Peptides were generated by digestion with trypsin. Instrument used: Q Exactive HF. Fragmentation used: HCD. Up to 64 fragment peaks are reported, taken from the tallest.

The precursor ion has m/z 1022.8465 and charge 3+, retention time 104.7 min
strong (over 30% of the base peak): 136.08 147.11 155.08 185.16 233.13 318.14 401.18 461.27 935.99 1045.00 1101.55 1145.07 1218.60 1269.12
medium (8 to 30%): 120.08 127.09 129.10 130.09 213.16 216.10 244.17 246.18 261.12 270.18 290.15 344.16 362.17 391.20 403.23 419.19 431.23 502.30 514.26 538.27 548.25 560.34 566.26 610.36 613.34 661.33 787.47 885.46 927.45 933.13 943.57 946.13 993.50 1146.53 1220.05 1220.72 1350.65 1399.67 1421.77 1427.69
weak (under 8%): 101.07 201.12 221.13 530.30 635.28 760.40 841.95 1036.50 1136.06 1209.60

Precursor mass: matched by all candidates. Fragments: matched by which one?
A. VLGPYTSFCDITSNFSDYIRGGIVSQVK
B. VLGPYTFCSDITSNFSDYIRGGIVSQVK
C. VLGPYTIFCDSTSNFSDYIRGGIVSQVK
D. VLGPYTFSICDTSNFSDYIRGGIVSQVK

D = VLGPYTFSICDTSNFSDYIRGGIVSQVK.

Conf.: secure, 99%
Ions assigned: 147.11 = y1, 246.18 = y2, 461.27 = y4, 560.34 = y5, 787.47 = y8, 943.57 = y9, 610.36 = y11++, 1421.77 = y13, 841.95 = y15++, 885.46 = y16++, 935.99 = y17++, 993.50 = y18++, 1045.00 = y19++, 1101.55 = y20++, 1145.07 = y21++, 1218.60 = y22++, 1269.12 = y23++, 1350.65 = y24++, 933.13 = y25+++, 1427.69 = y26++, 213.16 = b2, 270.18 = b3, 530.30 = b5, 129.10 = y1-H2O, 130.09 = y1-NH3, 1036.50 = y19-NH3++, 1136.06 = y21-H2O++, 1209.60 = y22-H2O++, 613.34 = b6-H2O, 760.40 = b7-H2O, 185.16 = a2, 502.30 = a5, 127.09 = int. GP-CO, 155.08 = int. GP, 201.12 = int. SI, 216.10 = int. SQ, 233.13 = int. PY-CO, 261.12 = int. PY, 318.14 = int. GPY, 344.16 = int. PYT-H2O, 362.17 = int. PYT, 419.19 = int. GPYT, 431.23 = int. LGPY, 101.07 = immonium Q, 120.08 = immonium F, 136.08 = immonium Y